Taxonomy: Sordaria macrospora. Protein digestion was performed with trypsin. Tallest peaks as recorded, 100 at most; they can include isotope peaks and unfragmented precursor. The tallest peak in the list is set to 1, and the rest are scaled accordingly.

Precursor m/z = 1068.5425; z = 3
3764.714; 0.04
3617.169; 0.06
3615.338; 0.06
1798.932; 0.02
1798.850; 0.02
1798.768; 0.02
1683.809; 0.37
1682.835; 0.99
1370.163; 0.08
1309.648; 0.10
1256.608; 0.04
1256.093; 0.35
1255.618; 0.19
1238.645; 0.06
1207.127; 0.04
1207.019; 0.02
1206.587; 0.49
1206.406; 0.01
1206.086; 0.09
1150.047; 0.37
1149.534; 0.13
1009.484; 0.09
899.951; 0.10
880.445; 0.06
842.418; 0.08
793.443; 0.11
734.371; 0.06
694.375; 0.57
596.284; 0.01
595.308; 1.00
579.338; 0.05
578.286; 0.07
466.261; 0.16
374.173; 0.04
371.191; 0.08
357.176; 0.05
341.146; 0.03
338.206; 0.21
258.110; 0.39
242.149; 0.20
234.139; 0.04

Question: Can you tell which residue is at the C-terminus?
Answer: That is arginine (R).

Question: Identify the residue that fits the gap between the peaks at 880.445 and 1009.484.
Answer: A residue mass of 129.043, that of glutamate (E), matches the observed gap of 129.039.

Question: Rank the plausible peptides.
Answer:
#1 (pyro)-QLLQEVVIEEELDPFEATKETAEEFKR, 90%

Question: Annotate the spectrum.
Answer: 242.149 -> int LQ | 258.110 -> int QE | 338.206 -> b3 | 357.176 -> int QEV | 371.191 -> int LQE | 374.173 -> int PFE | 466.261 -> b4 | 578.286 -> b5-NH3 | 595.308 -> b5 | 694.375 -> b6 | 793.443 -> b7 | 880.445 -> y7 | 1009.484 -> y8 | 1149.534 -> y19++ | 1206.086 -> y20++ | 1238.645 -> y10 | 1255.618 -> y21++ | 1309.648 -> y11 | 1682.835 -> y14

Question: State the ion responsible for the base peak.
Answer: Identity of m/z 595.308: b5 - the first 5 residues (QLLQE), charge 1+.

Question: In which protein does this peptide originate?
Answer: Fatty acid synthase subunit alpha (SMACR_00841, A0A8S8ZM27), residues 645 to 671.

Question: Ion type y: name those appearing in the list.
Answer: y7, y8, y10, y11, y14, y19, y20 and y21.

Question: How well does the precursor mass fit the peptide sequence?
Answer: Against the calculated m/z of 1068.5380, the error is +4.2 ppm.